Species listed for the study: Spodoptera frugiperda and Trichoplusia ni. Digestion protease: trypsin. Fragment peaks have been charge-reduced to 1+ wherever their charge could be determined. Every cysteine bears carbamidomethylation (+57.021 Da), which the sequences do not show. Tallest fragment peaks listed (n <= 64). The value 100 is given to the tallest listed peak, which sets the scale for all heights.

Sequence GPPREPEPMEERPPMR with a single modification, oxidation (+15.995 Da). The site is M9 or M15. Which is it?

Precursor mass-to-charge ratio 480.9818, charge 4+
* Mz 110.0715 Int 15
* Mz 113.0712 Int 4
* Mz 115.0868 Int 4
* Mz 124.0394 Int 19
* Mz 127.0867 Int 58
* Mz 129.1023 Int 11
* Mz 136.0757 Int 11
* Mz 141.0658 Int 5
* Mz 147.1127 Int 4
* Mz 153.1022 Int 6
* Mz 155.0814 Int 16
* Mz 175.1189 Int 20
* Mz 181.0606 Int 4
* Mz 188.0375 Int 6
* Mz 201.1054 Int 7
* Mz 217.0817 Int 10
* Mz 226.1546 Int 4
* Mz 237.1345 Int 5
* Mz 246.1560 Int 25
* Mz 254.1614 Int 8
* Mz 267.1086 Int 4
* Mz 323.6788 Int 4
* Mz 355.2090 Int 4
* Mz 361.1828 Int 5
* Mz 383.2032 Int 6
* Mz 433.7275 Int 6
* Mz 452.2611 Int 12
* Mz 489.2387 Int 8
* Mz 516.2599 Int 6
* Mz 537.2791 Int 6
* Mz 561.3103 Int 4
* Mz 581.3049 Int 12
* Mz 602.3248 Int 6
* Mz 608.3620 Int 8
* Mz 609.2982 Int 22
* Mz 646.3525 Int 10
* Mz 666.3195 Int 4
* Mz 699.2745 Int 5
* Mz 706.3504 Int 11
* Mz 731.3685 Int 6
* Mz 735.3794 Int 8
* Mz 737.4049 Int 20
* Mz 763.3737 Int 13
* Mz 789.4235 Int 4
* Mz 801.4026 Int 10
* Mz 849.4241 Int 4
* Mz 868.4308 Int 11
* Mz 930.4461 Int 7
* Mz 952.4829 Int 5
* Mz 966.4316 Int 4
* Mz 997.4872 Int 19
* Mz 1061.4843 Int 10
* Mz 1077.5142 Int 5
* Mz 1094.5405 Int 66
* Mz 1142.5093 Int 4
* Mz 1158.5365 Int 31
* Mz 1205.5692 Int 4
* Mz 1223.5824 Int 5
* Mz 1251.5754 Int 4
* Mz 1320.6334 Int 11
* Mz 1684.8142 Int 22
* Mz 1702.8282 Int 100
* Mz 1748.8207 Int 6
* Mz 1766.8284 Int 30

Site assignment: M15 (GPPREPEPMEERPPM(ox)R). Supporting ion data: y4 at 516.2599, y6 at 801.4026 and y7 at 930.4461. Fit: M15, not M9.

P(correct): 0.99
What each peak is:
m/z 1702.8282: y14-CH4SO
m/z 1094.5405: y9-CH4SO
m/z 127.0867: a2
m/z 1158.5365: y9
m/z 1766.8284: y14
m/z 609.2982: int PREPE
m/z 175.1189: y1
m/z 737.4049: y6-CH4SO
m/z 997.4872: y8-CH4SO
m/z 155.0814: b2
m/z 763.3737: b7
m/z 452.2611: y4-CH4SO
m/z 706.3504: int PPREPE
m/z 1320.6334: y11-CH4SO
m/z 1061.4843: y8
m/z 801.4026: y6
m/z 735.3794: a7
m/z 608.3620: y5-CH4SO
m/z 930.4461: y7
m/z 383.2032: int PRE
m/z 537.2791: b5
m/z 1748.8207: y14-H2O
m/z 516.2599: y4
m/z 1223.5824: y10-CH4SO
m/z 355.2090: y3-CH4SO